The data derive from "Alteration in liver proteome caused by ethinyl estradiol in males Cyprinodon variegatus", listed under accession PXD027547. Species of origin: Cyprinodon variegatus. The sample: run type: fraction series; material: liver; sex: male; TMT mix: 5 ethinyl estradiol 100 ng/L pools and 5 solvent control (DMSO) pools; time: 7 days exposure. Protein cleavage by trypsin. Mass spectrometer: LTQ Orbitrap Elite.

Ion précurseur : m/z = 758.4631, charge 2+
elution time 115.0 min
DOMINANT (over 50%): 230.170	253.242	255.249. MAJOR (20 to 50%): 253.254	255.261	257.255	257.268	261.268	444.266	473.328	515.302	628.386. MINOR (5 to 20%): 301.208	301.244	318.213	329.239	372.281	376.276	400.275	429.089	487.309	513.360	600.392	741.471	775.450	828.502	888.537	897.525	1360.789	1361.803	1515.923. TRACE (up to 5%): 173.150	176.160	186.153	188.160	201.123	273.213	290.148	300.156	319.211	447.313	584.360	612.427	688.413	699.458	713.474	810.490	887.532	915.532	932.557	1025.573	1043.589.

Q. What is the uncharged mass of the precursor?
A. 1514.912 Da [(m/z − 1.00728) × 2].

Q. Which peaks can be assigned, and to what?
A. y1 +K(tmt) (376.276), y2 +P (473.328), y4 +SQ (688.413), y5 +S (775.450), y6 +L (888.537), b1 +(tmt)-V (329.239), b2 +D (444.266), b3 +A (515.302), b4 +L (628.386), b5 +L (741.471), b6 +S (828.502), b7 +S (915.532), b8 +Q (1043.589), y3-NH3 (584.360), b6-H2O (810.490), b7-H2O (897.525), b8-H2O (1025.573), a1 (301.244), a3 (487.309), a4 (600.392), a5 (713.474), prec (1515.923), int(DAL) (300.156), tag ion (230.170)

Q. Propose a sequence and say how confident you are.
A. (tmt)-VDALLSSQPK(tmt)
Estimated probability: 99%
Next best: none

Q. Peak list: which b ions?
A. b1, b2, b3, b4, b5, b6, b7 and b8.

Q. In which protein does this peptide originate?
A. UDP-glucose ceramide glucosyltransferase-like 1 (A0A3Q2CD61), residues 931 to 940; number of other genes with the same peptide: 1.